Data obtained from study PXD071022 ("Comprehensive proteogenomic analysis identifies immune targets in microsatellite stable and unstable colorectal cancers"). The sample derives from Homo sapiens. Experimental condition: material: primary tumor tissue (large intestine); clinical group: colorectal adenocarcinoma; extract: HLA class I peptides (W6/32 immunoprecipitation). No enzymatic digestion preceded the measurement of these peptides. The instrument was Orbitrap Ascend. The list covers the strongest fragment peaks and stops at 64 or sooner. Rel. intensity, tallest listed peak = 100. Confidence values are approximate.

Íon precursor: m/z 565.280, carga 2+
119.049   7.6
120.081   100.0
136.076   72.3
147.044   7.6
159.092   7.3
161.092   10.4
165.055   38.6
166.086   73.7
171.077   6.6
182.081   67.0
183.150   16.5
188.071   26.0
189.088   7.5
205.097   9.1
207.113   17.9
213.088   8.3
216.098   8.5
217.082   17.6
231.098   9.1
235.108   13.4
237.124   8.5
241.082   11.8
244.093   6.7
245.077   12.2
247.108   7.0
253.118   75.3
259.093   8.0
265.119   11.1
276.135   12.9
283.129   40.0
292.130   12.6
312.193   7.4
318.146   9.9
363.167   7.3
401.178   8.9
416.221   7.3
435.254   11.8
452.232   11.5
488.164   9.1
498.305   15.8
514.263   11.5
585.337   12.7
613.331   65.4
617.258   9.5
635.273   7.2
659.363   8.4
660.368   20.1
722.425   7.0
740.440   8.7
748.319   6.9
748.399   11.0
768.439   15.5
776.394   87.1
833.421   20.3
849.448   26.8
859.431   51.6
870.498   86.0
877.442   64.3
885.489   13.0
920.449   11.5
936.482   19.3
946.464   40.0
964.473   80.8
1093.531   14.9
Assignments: 166.086: y1; 253.118: y2; 885.489: y7; 245.077: b2; 401.178: b3; 514.263: b4; 613.331: b5; 776.394: b6; 877.442: b7; 964.473: b8; 235.108: y2-H2O; 859.431: b7-H2O; 946.464: b8-H2O; 217.082: a2; 585.337: a5; 748.399: a6; 849.448: a7; 936.482: a8; 161.092: internal TS-CO; 171.077: internal TS-H2O; 189.088: internal TS; 237.124: internal YT-CO; 247.108: internal YT-H2O; 265.119: internal YT; 498.305: internal ERLV; 120.081: imm. F; 136.076: imm. Y
Possible sequences:
#1 DERLVYTSF (99%)
PTMs: none | Elemental formula: C51H76N12O17 | Monoisotopic mass: 1128.5451 Da | Share of listed intensity explained: 61% | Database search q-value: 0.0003 | Protein: Carbonic anhydrase 12 (CA12, O43570) | Order taken from the database: D1-E2